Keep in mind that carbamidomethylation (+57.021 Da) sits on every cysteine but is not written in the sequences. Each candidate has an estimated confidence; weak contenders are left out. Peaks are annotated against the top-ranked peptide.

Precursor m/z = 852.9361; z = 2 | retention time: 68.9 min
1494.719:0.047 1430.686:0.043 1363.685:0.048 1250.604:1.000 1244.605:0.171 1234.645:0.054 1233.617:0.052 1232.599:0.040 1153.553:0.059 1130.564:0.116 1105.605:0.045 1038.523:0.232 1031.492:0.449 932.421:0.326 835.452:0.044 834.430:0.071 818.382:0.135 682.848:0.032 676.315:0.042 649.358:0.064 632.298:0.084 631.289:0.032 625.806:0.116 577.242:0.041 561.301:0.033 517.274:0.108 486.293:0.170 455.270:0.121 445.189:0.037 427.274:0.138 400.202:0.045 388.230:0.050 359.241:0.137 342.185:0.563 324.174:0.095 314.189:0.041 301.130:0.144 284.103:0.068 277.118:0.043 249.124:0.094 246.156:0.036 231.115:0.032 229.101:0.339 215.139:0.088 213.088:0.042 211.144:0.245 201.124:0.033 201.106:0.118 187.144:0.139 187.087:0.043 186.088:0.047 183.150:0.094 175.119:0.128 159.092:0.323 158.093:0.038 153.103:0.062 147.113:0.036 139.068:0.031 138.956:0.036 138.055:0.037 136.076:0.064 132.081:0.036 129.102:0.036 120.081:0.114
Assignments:
- 175.119: y_1 +R
- 359.241: y_3 +AL
- 561.301: y_5 +SD
- 834.430: y_8 +SSV
- 1038.523: y_10 +GF
- 1153.553: y_11 +D
- 1250.604: y_12 +P
- 625.806: y_12^2+
- 1363.685: y_13 +I
- 1494.719: y_14 +M
- 211.144: b_2 +IP
- 342.185: b_3 +M
- 455.270: b_4 +I
- 158.093: y_1-NH3
- 1232.599: y_12-H2O
- 324.174: b_3-H2O
- 183.150: a_2
- 314.189: a_3
- 427.274: a_4
- 201.106: internal PM-CO
- 213.088: internal PD
- 229.101: internal PM
- 120.081: immonium F
ID: IPMIPDGFSSVSDALR
Match probability: 0.99
Mods: none
Calculated monoisotopic mass: 1703.8553 Da
Precursor error: +1.4 ppm
Backbone bonds with an ion: 9 of 15
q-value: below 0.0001
Neutral mass: 1703.858 Da
Order not fixed by the main ion series: I1-P2, G7-F8, S9-V11, S12-D13, A14-L15

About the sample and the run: The digestion used trypsin. Fragmentation: HCD.